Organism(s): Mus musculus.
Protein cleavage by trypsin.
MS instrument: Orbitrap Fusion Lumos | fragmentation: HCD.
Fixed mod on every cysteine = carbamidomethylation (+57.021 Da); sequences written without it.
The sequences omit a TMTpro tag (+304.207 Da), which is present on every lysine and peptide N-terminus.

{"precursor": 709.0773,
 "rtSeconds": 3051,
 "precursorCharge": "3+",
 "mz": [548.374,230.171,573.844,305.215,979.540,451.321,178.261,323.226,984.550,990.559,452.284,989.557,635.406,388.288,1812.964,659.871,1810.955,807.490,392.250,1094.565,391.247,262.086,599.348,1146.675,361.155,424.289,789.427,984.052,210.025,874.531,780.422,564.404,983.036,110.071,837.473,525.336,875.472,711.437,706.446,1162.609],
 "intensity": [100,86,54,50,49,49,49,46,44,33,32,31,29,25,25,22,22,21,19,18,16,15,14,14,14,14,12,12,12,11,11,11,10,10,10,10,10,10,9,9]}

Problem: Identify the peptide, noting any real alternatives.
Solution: FFKN[Deamidated]GDTASPK (very high)

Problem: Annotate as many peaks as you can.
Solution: {"intact tag": 305.215, "a1+": 424.289, "y1+": 451.321, "b1+": 452.284, "y2+": 548.374, "b4++": 573.844, "b2+": 599.348, "y3+": 635.406, "b6++": 659.871, "y4+": 706.446, "b9-H2O++": 780.422, "b9++": 789.427, "y5+": 807.490, "y10++": 837.473, "y7+": 979.540, "y8+": 1094.565, "b4+": 1146.675}